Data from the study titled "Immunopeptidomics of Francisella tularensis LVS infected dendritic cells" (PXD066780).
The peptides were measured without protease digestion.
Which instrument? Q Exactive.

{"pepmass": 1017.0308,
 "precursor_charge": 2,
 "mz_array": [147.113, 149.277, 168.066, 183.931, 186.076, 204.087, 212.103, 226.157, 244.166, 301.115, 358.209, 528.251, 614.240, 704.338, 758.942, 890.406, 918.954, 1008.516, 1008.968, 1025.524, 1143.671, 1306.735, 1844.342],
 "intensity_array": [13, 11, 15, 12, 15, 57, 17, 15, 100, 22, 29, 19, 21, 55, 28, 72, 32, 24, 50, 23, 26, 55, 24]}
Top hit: DTGENPIYKSAVTTVVNPK
Reliability: probable, 90%
Also possible: none
Modifications: none; Formula: C89H145N23O31; Calculated monoisotopic mass: 2032.0477 Da; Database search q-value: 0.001; Measured neutral mass: 2032.047 Da; Residues whose order the peaks leave open: D1-N5, K9-V16
Peak annotations: 147.113 is y(1); 212.103 is internal NP; 226.157 is y(2)-H2O; 244.166 is y(2); 301.115 is internal GEN; 358.209 is y(3); 614.240 is b(6); 758.942 is y(14)++; 1008.516 is p-NH3++; 1143.671 is y(11); 1306.735 is y(12)